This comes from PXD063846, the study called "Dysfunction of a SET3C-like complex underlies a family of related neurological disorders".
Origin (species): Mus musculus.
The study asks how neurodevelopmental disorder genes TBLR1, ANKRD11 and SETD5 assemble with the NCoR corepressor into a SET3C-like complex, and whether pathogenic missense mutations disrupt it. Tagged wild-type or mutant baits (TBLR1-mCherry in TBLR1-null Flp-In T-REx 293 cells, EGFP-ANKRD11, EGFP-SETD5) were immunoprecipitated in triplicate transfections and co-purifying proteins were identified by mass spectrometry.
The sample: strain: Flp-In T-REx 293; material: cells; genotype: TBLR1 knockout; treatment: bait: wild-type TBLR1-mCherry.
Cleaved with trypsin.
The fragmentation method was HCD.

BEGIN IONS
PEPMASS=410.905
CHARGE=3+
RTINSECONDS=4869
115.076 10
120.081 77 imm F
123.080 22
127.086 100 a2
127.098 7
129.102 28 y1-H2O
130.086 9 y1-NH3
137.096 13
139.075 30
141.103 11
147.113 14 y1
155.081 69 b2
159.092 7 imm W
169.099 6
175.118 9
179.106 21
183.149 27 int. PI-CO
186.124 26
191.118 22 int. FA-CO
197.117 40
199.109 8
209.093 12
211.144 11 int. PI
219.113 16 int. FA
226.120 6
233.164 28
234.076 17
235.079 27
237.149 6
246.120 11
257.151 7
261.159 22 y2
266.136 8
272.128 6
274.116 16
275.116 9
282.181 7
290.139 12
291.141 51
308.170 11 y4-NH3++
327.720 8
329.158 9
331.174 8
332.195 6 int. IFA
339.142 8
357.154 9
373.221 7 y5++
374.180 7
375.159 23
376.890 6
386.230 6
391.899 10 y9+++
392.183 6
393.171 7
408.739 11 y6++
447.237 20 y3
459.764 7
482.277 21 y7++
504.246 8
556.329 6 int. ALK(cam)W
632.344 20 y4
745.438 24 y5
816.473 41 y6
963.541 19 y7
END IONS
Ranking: {"GPIFALK(cam)WNK": "90%"}
PTMs: carbamidomethylation on K7 | Formula: C60H91N15O13 | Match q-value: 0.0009 | Residues whose order the peaks leave open: none